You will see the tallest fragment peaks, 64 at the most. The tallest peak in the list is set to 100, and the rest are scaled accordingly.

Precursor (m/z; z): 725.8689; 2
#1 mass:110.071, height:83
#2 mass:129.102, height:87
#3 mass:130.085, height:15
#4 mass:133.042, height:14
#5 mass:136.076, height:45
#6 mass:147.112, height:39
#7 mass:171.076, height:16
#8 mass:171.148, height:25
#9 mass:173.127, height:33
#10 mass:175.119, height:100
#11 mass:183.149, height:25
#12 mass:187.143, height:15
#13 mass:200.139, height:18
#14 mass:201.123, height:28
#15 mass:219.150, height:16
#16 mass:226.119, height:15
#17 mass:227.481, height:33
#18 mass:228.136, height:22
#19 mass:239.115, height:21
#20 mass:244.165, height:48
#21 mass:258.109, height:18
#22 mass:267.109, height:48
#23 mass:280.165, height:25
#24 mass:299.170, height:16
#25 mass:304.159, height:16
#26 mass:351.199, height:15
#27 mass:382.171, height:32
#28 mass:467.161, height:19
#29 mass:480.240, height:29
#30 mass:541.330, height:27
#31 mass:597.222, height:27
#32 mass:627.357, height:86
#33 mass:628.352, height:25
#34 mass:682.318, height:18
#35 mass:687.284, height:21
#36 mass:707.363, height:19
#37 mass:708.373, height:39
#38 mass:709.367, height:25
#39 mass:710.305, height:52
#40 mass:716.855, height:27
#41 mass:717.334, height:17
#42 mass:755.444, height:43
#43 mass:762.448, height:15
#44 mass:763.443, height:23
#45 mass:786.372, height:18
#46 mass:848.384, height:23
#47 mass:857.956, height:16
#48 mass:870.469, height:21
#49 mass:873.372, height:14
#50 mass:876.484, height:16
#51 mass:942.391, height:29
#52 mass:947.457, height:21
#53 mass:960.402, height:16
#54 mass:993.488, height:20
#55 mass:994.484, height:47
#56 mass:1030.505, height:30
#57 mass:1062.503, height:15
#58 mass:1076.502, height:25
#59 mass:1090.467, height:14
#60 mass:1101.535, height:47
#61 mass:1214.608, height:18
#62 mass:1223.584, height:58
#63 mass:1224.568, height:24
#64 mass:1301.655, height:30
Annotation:
mz,ion
147.112,y1 +K
848.384,y7
947.457,y8 +V
1076.502,y9 +E
1223.584,y10 +F
1062.503,b9
129.102,y1-H2O
130.085,y1-NH3
133.042,imm. C(cam)
Leading candidate: KVFEVNAC(cam)NLEK (fairly confident)
Calculated monoisotopic mass: 1449.7286 Da | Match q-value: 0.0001 | Observed mass: 1449.723 Da
Probable co-eluting peptide: HESENLYSIAC(cam)DKPQQVR (3+), giving y1 175.119, b2 267.109, b5 597.222, y5 627.357, b6 710.305, b7 873.372, b8 960.402, y8 1030.505, y11 1301.655

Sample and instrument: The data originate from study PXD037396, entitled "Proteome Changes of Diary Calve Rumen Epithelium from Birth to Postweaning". The sample under study is from Bos taurus. Experimental condition: strain: Holstein; material: rumen epithelium. The protease here was trypsin. MS/MS on Q Exactive HF, fragmentation by HCD.